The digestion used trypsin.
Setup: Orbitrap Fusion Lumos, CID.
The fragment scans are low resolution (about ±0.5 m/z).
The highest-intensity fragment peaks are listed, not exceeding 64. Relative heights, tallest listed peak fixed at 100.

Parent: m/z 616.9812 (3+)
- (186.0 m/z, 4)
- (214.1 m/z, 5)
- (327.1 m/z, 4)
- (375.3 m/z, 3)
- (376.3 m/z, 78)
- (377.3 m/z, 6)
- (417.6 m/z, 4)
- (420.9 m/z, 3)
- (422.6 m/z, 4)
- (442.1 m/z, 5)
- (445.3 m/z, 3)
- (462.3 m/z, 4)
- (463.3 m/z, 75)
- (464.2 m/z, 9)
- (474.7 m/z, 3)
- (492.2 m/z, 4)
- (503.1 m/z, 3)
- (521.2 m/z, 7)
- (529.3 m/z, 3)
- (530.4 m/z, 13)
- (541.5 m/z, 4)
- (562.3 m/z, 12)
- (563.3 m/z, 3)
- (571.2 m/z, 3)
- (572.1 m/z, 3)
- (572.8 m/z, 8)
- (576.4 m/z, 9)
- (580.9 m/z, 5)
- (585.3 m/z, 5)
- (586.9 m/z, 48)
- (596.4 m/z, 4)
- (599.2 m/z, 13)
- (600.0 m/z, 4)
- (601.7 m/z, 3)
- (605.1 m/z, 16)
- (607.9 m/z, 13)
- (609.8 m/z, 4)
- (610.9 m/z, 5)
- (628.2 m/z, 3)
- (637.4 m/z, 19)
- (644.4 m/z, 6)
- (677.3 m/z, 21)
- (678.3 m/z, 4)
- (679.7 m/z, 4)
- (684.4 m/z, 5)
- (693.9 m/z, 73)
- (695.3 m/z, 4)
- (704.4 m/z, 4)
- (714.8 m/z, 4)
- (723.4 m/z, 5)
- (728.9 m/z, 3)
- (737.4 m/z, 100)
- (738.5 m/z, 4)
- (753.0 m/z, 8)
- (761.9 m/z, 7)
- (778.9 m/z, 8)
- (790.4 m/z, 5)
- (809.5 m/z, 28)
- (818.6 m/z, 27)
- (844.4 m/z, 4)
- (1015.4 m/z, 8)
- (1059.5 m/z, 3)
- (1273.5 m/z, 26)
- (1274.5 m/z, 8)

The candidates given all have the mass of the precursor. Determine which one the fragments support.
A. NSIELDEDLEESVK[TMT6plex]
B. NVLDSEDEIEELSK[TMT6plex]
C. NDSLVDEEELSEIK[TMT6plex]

Result: B, NVLDSEDEIEELSK[TMT6plex]. The counts of b and y ions that match are 2 for A, 15 for B and 5 for C.

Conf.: 99%
Annotated peaks: 186.0 (a2), 214.1 (b2), 327.1 (b3), 376.3 (y1), 377.3 (y1 13C), 445.3 (y2-18), 463.3 (y2), 464.2 (y2 13C), 529.3 (b5), 572.8 (b10(2+)), 576.4 (y3), 596.4 (y8(2+)), 637.4 (b11(2+)), 693.9 (b12(2+)), 704.4 (y10(2+)), 737.4 (b13(2+)), 753.0 (y11-18(2+)), 761.9 (y11(2+)), 809.5 (y12-18(2+)), 818.6 (y12(2+)), 1015.4 (b9), 1059.5 (y7-17), 1273.5 (b11), 1274.5 (b11 13C)